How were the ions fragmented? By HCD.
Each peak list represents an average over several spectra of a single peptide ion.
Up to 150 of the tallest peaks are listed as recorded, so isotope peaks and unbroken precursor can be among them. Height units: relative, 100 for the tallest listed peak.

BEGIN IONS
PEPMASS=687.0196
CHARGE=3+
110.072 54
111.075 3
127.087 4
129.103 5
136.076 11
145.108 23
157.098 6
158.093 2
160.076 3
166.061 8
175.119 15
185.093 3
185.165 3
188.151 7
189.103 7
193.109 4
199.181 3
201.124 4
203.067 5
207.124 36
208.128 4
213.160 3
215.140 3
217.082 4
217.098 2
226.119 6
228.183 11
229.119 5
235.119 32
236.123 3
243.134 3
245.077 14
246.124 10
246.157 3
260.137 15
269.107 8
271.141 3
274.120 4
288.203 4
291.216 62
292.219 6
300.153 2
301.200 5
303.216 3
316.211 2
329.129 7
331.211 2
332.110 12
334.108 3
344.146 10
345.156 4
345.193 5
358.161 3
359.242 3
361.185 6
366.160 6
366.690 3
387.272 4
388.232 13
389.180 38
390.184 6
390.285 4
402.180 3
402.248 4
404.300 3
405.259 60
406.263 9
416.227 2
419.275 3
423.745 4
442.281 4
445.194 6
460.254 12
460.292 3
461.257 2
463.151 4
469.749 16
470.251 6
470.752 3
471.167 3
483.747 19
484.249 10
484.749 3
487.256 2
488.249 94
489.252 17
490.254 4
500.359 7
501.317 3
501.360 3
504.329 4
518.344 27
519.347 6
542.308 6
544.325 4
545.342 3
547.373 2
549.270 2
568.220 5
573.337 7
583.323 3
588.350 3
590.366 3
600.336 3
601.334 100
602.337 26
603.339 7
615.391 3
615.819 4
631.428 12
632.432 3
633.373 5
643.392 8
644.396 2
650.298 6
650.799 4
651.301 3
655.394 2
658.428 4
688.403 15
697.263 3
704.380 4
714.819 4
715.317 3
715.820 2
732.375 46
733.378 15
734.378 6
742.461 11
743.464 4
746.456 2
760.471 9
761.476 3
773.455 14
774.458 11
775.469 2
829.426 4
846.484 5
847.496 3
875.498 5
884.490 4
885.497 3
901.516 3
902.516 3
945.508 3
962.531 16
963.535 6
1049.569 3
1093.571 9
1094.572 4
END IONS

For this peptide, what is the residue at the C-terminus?
That is lysine (K).

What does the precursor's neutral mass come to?
The value is 2058.037 Da, the product of (m/z − 1.00728) and 3.

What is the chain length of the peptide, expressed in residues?
Number of residues: 15.

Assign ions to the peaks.
ion	m/z
y1 +K[iTRAQ4plex]	291.216
y2 +N	405.259
y3 +I	518.344
y4 +L	631.428
y5 +E	760.471
y6 +D	875.498
y7 +S	962.531
y8 +M	1093.571
y9²⁺ +H	615.819
b1 +[iTRAQ4plex]-D	260.137
b2 +E	389.180
b3 +V	488.249
b4 +I	601.334
b5 +M	732.375
b6 +P	829.426
b7²⁺ +H	483.747
b8²⁺ +M	549.270
b10²⁺ +SD	650.298
b11²⁺ +E	714.819
y2-NH3	388.232
y3-NH3	501.317
y5-H2O	742.461
y7-NH3	945.508
b4-H2O	583.323
a2	361.185
a3	460.254
a4	573.337
a5	704.380
int VI-CO	185.165
int EV-CO	201.124
int SD	203.067
int PH-CO	207.124
int VI	213.160
int EL-CO	215.140
int DE-CO	217.082
int EV	229.119
int PH	235.119
int EL	243.134
int DE	245.077
int HM	269.107
int SDE	332.110
int MSD	334.108
int DEL	358.161
int MPH	366.160
int SDEL	445.194
int MSDE	463.151
int HMSD	471.167
int PHMSD	568.220
int PHMSDE	697.263
imm(H)	110.072
cleaved tag	145.108
imm(H) 13C	111.075
int PH-CO 13C	208.128
int PH 13C	236.123
y1 13C	292.219
b2 13C	390.184
y2 13C	406.263
a3 13C	461.257
b7²⁺ 13C	484.249
b7²⁺ 13C2	484.749
b3 13C	489.252
b3 13C2	490.254
y3 13C	519.347
b4 13C	602.337
b4 13C2	603.339
y4 13C	632.432
b10²⁺ 13C	650.799
b10²⁺ 13C2	651.301
b11²⁺ 13C	715.317
b11²⁺ 13C2	715.820
b5 13C	733.378
b5 13C2	734.378
y5-H2O 13C	743.464
y5 13C	761.476
y7 13C	963.535
y8 13C	1094.572

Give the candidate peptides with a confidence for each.
[iTRAQ4plex]-DEVIMPHMSDELINK[iTRAQ4plex]
Confidence in the match: 0.99
Lower-ranked matches: nothing close

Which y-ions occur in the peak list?
y1, y2, y3, y4, y5, y6, y7, y8 and y9.

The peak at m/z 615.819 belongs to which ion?
The ion y9²⁺ gives the peak at m/z 615.819; it corresponds to the last 9 residues (HMSDELINK), charge 2+.

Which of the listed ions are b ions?
b1, b2, b3, b4, b5, b6, b7, b8, b10 and b11.